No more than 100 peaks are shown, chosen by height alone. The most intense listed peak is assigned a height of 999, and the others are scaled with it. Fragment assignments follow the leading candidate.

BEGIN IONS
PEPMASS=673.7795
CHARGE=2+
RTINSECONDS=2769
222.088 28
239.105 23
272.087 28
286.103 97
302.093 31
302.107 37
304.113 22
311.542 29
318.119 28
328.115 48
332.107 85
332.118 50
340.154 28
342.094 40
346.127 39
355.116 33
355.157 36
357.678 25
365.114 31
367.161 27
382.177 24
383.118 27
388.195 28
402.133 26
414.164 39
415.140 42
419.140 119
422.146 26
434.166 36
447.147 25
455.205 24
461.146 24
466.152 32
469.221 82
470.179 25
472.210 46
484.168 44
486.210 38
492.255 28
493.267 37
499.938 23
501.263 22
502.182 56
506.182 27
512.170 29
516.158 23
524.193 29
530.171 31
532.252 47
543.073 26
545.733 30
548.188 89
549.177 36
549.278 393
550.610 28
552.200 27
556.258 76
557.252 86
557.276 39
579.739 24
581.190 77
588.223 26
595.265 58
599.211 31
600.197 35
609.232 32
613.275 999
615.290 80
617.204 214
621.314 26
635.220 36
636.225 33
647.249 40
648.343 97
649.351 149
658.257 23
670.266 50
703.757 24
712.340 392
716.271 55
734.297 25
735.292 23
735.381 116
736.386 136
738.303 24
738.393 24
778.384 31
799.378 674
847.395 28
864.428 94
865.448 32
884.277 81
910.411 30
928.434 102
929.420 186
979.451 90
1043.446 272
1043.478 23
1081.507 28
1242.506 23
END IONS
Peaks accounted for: 469.221 [y3+ +FM(ox)R] | 556.258 [y4+ +S] | 613.275 [y5+ +G] | 712.340 [y6+ +V] | 799.378 [y7+ +S] | 928.434 [y8+ +E] | 1043.446 [y9+ +D] | 304.113 [b3+ +DST] | 419.140 [b4+ +D] | 548.188 [b5+ +E] | 635.220 [b6+ +S] | 734.297 [b7+ +V] | 492.255 [y4-CH4SO+] | 549.278 [y5-CH4SO+] | 595.265 [y5-H2O+] | 648.343 [y6-CH4SO+] | 735.381 [y7-CH4SO+] | 864.428 [y8-CH4SO+] | 910.411 [y8-H2O+] | 979.451 [y9-CH4SO+] | 286.103 [b3-H2O+] | 530.171 [b5-H2O+] | 617.204 [b6-H2O+] | 716.271 [b7-H2O+] | 328.115 [internal TDE-H2O] | 332.107 [internal DES] | 346.127 [internal TDE]
Candidate: DSTDESVGSFM(ox)R (0.99)
Modifications: oxidation on M11
Formula: C53H83N15O24S
Precursor error: -0.9 ppm
Share of listed intensity explained: 61%
Backbone bonds with an ion: 7 of 11
Protein match: Protoporphyrinogen oxidase (hem14, Q10062)
Residues: 146-157
Organism: Schizosaccharomyces pombe

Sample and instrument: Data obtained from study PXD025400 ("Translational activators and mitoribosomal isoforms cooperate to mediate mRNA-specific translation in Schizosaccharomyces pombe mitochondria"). Origin (species): Schizosaccharomyces pombe 927. Conditions of this sample: material: mitochondria; extract: anti-cMyc immunoprecipitate. Proteolysis was carried out with trypsin. The peptides were measured on timsTOF Pro.